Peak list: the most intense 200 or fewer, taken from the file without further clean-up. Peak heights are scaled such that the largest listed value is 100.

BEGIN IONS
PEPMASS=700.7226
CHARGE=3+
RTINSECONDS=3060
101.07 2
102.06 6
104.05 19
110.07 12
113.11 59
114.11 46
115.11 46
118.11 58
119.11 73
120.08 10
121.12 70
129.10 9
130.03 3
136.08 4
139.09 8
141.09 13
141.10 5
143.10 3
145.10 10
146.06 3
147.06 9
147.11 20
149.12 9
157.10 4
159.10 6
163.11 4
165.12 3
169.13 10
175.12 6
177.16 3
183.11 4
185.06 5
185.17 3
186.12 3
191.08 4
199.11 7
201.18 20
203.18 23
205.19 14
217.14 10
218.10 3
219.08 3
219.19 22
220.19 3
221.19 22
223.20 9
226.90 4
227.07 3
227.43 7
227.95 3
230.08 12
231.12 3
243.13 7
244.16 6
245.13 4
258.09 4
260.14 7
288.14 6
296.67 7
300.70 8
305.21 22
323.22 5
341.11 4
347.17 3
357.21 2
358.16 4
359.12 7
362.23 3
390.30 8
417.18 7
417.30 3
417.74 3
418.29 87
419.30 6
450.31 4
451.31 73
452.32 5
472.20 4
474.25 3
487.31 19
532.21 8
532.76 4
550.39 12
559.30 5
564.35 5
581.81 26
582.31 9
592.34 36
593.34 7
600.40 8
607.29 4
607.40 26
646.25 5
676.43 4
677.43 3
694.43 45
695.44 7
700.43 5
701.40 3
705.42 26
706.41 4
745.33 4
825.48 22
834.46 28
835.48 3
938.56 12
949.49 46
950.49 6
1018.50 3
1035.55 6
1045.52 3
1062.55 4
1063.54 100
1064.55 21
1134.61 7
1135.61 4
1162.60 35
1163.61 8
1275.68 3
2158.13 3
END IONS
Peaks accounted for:
102.06 immonium E
104.05 immonium M
113.11 reporter ion
114.11 reporter ion
115.11 reporter ion
118.11 reporter ion
119.11 reporter ion
121.12 reporter ion
129.10 internal GV-CO
157.10 internal GV
230.08 internal DN
243.13 internal LE
245.13 internal LM
288.14 internal C(+71.04)L
358.16 internal LED
390.30 a(1)
418.29 b(1)
419.30 b(1) isotope
451.31 y(1)
452.32 y(1) isotope
472.20 internal LEDN
550.39 y(2)
564.35 a(2)
592.34 b(2)
593.34 b(2) isotope
607.40 y(3)
676.43 y(4)-H2O
677.43 y(4)-H2O isotope
694.43 y(4)
695.44 y(4) isotope
705.42 b(3)
825.48 y(5)
834.46 b(4)
938.56 y(6)
949.49 b(5)
950.49 b(5) isotope
1045.52 b(6)-H2O
1063.54 b(6)
1134.61 a(7)
1135.61 a(7) isotope
1162.60 b(7)
1163.61 b(7) isotope
1275.68 b(8)
Potential peptides: {"(+304.21)-IC(+71.04)LEDNVLMSGVK(+304.21)": "90%"}
Precursor mass error: -5.7 ppm | Bond coverage: 12 of 12 | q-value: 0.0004 | Precursor neutral mass: 2099.146 Da

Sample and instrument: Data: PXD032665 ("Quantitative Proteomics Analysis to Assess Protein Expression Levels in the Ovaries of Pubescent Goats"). This sample is of Capra hircus origin. Sample details: strain: Anhui white goat; material: ovary; itraq mix: prepubertal and pubertal ovaries. The proteins underwent trypsin digestion. Instrument used: Q Exactive HF.